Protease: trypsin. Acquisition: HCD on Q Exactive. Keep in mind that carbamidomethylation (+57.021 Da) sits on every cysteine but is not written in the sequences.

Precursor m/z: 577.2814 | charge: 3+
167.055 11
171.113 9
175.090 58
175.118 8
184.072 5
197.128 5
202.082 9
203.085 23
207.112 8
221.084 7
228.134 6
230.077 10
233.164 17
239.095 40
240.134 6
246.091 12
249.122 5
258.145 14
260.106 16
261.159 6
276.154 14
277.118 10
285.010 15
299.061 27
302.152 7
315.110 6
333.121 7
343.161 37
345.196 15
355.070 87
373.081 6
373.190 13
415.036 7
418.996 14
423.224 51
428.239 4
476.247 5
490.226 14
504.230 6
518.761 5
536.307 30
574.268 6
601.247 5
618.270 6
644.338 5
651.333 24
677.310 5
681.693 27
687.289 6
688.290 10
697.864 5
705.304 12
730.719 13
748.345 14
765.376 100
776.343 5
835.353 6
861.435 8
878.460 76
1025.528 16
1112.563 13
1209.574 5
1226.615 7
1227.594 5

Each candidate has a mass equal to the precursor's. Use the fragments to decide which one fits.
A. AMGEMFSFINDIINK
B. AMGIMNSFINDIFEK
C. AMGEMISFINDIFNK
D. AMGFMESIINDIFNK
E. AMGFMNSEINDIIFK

Result: B, AMGIMNSFINDIFEK. Matched b and y ion counts: 3 for A, 14 for B, 3 for C, 3 for D and 2 for E.

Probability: 0.99
Annotated peaks: 765.38: y6; 878.46: y7; 175.09: a2; 423.22: y3; 343.16: int(IND); 536.31: y4; 651.33: y5; 203.09: b2; 233.16: int(FI-CO); 1025.53: y8; 260.11: b3; 345.20: a4; 258.15: y2-H2O; 490.23: int(FIND); 276.15: y2; 748.35: y6-NH3; 1112.56: y9; 373.19: b4; 246.09: int(MN); 705.30: b7; 230.08: int(ND); 277.12: int(FE); 171.11: int(GI); 202.08: int(NS); 861.44: y7-NH3; 333.12: int(MNS); 302.15: int(MGI); 261.16: int(FI); 618.27: b6; 835.35: b8-NH3; 687.29: b7-H2O; 504.23: b5; 228.13: int(IN); 315.11: int(MNS-H2O); 1209.57: y10-NH3; 184.07: int(NS-H2O); 601.25: b6-NH3; 677.31: a7; 249.12: int(FE-CO)